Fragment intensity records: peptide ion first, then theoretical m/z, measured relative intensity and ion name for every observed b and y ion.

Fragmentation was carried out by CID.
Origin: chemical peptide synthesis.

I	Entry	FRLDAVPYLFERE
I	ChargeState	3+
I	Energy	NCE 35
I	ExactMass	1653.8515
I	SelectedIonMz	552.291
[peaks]
290.64 : 10 y4++
304.16 : 10 y2+
347.18 : 30 y5++
351.70 : 60 b6++
400.23 : 50 b7++
433.20 : 40 y3+
477.24 : 999 y7++
481.76 : 40 b8++
526.77 : 10 y8++
538.30 : 140 b9++
580.27 : 210 y4+
603.32 : 30 b5+
611.83 : 70 b10++
676.36 : 30 b11++
693.36 : 50 y5+
702.39 : 360 b6+
754.41 : 150 b12++
856.42 : 20 y6+
953.47 : 50 y7+
962.51 : 20 b8+
$$$$

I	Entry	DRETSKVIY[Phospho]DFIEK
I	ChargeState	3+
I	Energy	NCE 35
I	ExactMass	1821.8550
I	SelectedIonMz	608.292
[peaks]
251.62 : 17 b4++
272.14 : 50 b2+
276.16 : 100 y2+
359.18 : 50 b6++
389.24 : 33 y3+
401.18 : 67 b3+
408.71 : 450 b7++
465.26 : 150 b8++
502.23 : 100 b4+
504.23 : 483 y7++
536.31 : 383 y4+
553.76 : 799 y8++
586.77 : 266 b9++
589.26 : 366 b5+
617.81 : 33 y9++
644.28 : 500 b10++
651.33 : 200 y5+
661.33 : 100 y10++
711.85 : 83 y11++
717.35 : 999 b6+
774.36 : 200 b12++
776.37 : 33 y12++
816.42 : 266 b7+
838.88 : 133 b13++
894.36 : 649 y6+
929.51 : 67 b8+
1007.45 : 500 y7+
1106.52 : 166 y8+
1172.53 : 17 b9+
$$$$

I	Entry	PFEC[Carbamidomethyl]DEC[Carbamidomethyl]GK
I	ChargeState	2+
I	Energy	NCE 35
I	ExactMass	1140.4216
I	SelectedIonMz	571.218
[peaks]
204.13 : 30 y2+
245.13 : 210 b2+
304.62 : 20 y5++
364.16 : 130 y3+
374.17 : 140 b3+
449.16 : 20 y7++
493.21 : 280 y4+
522.69 : 100 y8++
534.20 : 50 b4+
608.23 : 90 y5+
649.23 : 290 b5+
768.27 : 380 y6+
778.27 : 60 b6+
897.31 : 999 y7+
938.30 : 30 b7+
995.32 : 30 b8+
1044.38 : 270 y8+
$$$$

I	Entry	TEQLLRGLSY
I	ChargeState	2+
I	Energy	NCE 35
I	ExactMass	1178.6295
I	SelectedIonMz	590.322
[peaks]
182.08 : 140 y1+
231.10 : 100 b2+
269.11 : 619 y2+
359.16 : 100 b3+
382.20 : 10 y3+
439.22 : 120 y4+
456.27 : 80 b8++
472.24 : 120 b4+
475.28 : 170 y8++
499.79 : 390 b9++
539.80 : 30 y9++
595.32 : 100 y5+
708.40 : 210 y6+
741.43 : 360 b6+
798.45 : 40 b7+
821.49 : 150 y7+
911.53 : 999 b8+
949.55 : 230 y8+
998.56 : 260 b9+
$$$$

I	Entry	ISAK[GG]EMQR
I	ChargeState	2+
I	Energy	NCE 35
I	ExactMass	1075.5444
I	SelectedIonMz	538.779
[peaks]
175.12 : 90 y1+
201.12 : 70 b2+
272.16 : 30 b3+
282.13 : 20 y4++
303.18 : 180 y2+
403.20 : 190 y5++
434.22 : 200 y3+
438.72 : 969 y6++
451.72 : 20 b7++
482.24 : 999 y7++
514.30 : 390 b4+
563.26 : 490 y4+
643.34 : 170 b5+
774.38 : 100 b6+
805.40 : 200 y5+
876.44 : 230 y6+
902.44 : 120 b7+
963.47 : 140 y7+
$$$$

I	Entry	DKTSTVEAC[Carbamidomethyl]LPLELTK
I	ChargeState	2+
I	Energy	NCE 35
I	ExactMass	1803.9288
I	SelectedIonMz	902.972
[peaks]
345.18 : 70 b3+
361.24 : 100 y3+
432.21 : 60 b4+
487.27 : 20 y8++
490.29 : 70 y4+
496.72 : 30 b9++
533.26 : 60 b5+
553.26 : 50 b10++
587.31 : 50 y10++
603.37 : 70 y5+
632.33 : 270 b6+
636.85 : 10 y11++
658.33 : 40 b12++
687.37 : 30 y12++
700.42 : 639 y6+
722.85 : 70 b13++
730.89 : 60 y13++
761.37 : 300 b7+
779.40 : 190 b14++
781.41 : 160 y14++
813.51 : 340 y7+
829.92 : 420 b15++
832.40 : 210 b8+
845.46 : 350 y15++
973.54 : 509 y8+
992.44 : 150 b9+
1044.58 : 859 y9+
1105.52 : 410 b10+
1173.62 : 999 y10+
1202.57 : 30 b11+
1272.69 : 360 y11+
1315.66 : 60 b12+
1373.73 : 170 y12+
1444.70 : 190 b13+
1460.77 : 240 y13+
1557.78 : 160 b14+
1561.81 : 290 y14+
1658.83 : 100 b15+
$$$$